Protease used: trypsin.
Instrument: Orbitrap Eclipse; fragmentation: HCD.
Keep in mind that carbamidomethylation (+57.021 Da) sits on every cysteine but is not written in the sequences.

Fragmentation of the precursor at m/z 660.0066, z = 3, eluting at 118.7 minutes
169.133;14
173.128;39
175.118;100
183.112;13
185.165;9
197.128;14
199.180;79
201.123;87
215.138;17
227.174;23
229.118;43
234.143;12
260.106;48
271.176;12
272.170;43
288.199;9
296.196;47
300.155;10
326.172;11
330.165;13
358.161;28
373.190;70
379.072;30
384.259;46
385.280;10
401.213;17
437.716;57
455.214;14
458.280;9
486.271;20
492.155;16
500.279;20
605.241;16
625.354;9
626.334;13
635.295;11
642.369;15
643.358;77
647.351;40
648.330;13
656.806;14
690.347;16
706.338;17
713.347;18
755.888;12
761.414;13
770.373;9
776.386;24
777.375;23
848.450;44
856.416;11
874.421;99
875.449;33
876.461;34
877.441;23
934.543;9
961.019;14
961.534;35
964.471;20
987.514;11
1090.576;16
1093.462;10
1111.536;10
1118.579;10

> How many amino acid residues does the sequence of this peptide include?
17 amino acid residues.

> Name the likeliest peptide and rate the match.
VTLVPVEEFSTEFVEPR, 99%

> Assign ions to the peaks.
173.128: a2; 175.118: y1; 183.112: b2-H2O; 201.123: b2; 272.170: y2; 296.196: b3-H2O; 326.172: internal PVE; 358.161: internal VEE; 401.213: y3; 455.214: internal PVEE; 500.279: y4; 647.351: y5; 776.386: y6; 877.441: y7; 964.471: y8; 1111.536: y9